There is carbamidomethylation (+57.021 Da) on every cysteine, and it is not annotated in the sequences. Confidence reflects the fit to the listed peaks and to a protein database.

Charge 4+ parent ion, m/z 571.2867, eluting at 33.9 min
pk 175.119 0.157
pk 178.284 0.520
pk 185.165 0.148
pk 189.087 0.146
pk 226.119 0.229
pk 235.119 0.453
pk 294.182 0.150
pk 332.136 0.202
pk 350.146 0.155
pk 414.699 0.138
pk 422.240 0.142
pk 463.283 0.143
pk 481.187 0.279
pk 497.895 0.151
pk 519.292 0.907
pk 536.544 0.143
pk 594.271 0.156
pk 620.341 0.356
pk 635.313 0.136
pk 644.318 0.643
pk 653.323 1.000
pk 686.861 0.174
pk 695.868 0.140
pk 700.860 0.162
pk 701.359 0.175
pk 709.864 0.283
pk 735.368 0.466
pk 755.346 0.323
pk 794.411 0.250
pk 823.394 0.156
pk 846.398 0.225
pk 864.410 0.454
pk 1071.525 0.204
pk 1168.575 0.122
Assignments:
| m/z | ion |
|---|---|
| 653.32 | b12++ |
| 519.29 | y4 |
| 644.32 | b12-H2O++ |
| 735.37 | y6 |
| 864.41 | y7 |
| 235.12 | b2 |
| 620.34 | y5 |
| 709.86 | b13++ |
| 481.19 | b4 |
| 794.41 | y14++ |
| 226.12 | internal PQ |
| 846.40 | y7-H2O |
| 332.14 | b3-H2O |
| 701.36 | y12++ |
| 700.86 | b13-H2O++ |
| 594.27 | b5 |
| 350.15 | b3 |
| 294.18 | y2 |
| 189.09 | internal TS |
| 422.24 | y3 |
Likeliest peptide: HPDMLTSVRPNGLEDTPQFK
Confidence: confident, 99%
Elemental formula: C99H156N28O32S
Monoisotopic mass: 2281.1161 Da
Share of listed intensity explained: 72%
Bonds covered: 13 of 19
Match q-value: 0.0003
Protein: Multidrug efflux pump subunit AcrB (acrB, P31224)
Organism: Escherichia coli
Order not shown by the fragments: H1-P2, S7-V8, R9-G12, F19-K20

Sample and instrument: The sample was taken from Escherichia coli. Sample conditions: run type: fraction series; strain: K12; material: affinity pull-down eluate from cell lysate; genotype: SPA-tagged yacL; treatment: anti-FLAG pull-down, bait YacL; extract: sulfo-SDA crosslinked tryptic peptides, peptide size exclusion fraction; fraction: SEC fraction 08. For digestion, trypsin was used. Recorded on Orbitrap Fusion Lumos.